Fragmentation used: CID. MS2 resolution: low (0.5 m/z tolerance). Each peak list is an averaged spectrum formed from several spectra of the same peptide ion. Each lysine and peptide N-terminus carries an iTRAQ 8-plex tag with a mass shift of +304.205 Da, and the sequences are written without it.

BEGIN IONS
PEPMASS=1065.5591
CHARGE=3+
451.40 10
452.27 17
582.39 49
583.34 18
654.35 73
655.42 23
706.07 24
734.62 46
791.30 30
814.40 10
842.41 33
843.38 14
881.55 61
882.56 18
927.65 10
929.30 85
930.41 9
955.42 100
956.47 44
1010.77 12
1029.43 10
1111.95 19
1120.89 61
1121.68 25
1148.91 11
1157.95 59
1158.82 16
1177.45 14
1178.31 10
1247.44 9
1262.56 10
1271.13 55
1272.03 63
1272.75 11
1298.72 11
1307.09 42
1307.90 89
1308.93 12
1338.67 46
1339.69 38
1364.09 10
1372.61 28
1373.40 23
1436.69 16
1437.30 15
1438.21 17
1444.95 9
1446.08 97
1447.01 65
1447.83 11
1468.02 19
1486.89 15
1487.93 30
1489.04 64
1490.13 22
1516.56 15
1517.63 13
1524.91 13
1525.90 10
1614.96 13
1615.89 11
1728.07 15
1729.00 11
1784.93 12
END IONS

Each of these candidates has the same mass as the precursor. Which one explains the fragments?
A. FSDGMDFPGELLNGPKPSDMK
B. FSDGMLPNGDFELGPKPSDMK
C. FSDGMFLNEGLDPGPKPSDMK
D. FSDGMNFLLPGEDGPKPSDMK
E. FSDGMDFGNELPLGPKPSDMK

B; FSDGMLPNGDFELGPKPSDMK.

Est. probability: 0.99
Labelled peaks: 451.40 (y1) | 582.39 (y2) | 881.55 (y5) | 706.07 (y7^2) | 929.30 (y11^2) | 1120.89 (y15^2) | 1177.45 (y16^2) | 1271.13 (y18^2) | 452.27 (b1) | 654.35 (b3) | 842.41 (b5) | 955.42 (b6) | 1338.67 (b10) | 1784.93 (b14) | 1157.95 (b16^2) | 1307.09 (b19^2) | 814.40 (a5) | 734.62 (y8^2 or b11-18^2) | 1372.61 (b20^2 or y20^2) | 583.34 (y2 isotope) | 655.42 (b3 isotope) | 843.38 (b5 isotope) | 882.56 (y5 isotope) | 956.47 (b6 isotope) | 1339.69 (b10 isotope)